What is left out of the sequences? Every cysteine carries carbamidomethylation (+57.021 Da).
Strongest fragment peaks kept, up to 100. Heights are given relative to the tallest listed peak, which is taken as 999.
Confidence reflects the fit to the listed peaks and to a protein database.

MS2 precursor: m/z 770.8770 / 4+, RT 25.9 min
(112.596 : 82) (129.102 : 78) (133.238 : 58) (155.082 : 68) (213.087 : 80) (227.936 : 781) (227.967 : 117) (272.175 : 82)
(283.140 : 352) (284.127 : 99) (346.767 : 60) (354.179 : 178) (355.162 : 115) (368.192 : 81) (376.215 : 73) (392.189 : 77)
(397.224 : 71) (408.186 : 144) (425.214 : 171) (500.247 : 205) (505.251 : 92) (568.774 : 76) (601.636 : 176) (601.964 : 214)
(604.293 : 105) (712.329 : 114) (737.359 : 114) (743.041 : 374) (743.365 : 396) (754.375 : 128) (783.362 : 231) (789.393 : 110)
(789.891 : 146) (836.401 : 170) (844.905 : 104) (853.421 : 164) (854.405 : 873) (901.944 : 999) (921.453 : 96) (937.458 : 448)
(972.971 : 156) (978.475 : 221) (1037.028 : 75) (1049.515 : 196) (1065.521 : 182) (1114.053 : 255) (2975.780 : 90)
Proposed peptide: GKGEGAPDAAPGQAAPQAAEEKAGSVETESAAK
Probability: 90%
Error: +3.1 ppm | Share of listed intensity explained: 78% | Cleavages seen: 15 of 32 | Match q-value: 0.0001 | Residues the ladder does not order: G1-A6, P7-D8, A18-K22, S25-E29, S30-K33
Fragment ions: {"y1-18": 129.10, "internal PG": 155.08, "internal PD": 213.09, "internal PGQ": 283.14, "internal APD": 284.13, "b4-18": 354.18, "b4-17": 355.16, "internal QAAP": 368.19, "y4": 376.22, "b9^2": 392.19, "internal PGQAA": 425.21, "b6": 500.25, "b13^2": 568.77, "y18^3": 601.64, "b14^2": 604.29, "b8": 712.33, "y23^3": 743.04, "b17-18^2": 743.37, "b9": 783.36, "y16^2": 789.39, "y16^2 isotope": 789.89, "b10-18": 836.40, "y17-17^2": 844.91, "y17^2": 853.42, "b10": 854.41, "y18^2": 901.94, "y9": 921.45, "y19^2": 937.46, "y20^2": 972.97, "y10": 978.48, "y21^2": 1037.03, "y11": 1049.52, "y22^2": 1065.52, "y23^2": 1114.05}

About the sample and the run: Species listed for the study: Mus musculus and Heterocephalus glaber. Experimental condition: extract: in-gel tryptic digest. Digested with trypsin. MS/MS on Orbitrap Exploris 480, fragmentation by HCD.